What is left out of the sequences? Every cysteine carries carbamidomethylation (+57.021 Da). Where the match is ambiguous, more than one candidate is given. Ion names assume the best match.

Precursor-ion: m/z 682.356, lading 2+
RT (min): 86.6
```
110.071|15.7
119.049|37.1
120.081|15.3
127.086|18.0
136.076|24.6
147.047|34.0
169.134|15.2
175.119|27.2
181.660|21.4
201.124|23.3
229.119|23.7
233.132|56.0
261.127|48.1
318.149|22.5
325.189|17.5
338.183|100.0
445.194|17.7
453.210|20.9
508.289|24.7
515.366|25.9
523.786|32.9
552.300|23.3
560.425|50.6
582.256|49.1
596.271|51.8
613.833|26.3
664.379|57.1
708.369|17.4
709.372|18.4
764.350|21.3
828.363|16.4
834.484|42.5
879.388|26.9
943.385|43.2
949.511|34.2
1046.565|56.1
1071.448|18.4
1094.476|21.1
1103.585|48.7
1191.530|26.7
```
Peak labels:
- 136.076: immonium Y
- 175.119: y1
- 233.132: a2
- 261.127: b2
- 318.149: b3
- 508.289: y4
- 523.786: y10(2+)
- 552.300: y11(2+)
- 664.379: y6
- 834.484: y8
- 949.511: y9
- 1046.565: y10
- 1103.585: y11
Peptide: M[Oxidation]LGPN[Deamidated]GIGVLYGR
Confidence in the match: very high, 99%
Alternative assignments: none in contention
Mods: oxidation on M1 and deamidation on N5
Intensity explained: 39%
Backbone bonds with an ion: 7 of 12
Species: Mycobacterium tuberculosis
Measured neutral mass: 1362.697 Da

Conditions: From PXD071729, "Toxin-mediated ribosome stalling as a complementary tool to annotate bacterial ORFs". The analysed material came from Mycobacterium tuberculosis H37Rv. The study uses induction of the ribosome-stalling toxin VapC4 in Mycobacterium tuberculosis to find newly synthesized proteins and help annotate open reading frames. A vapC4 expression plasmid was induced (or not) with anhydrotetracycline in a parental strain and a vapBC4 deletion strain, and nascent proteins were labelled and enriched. Digestion enzyme: trypsin. The data come from Orbitrap Eclipse.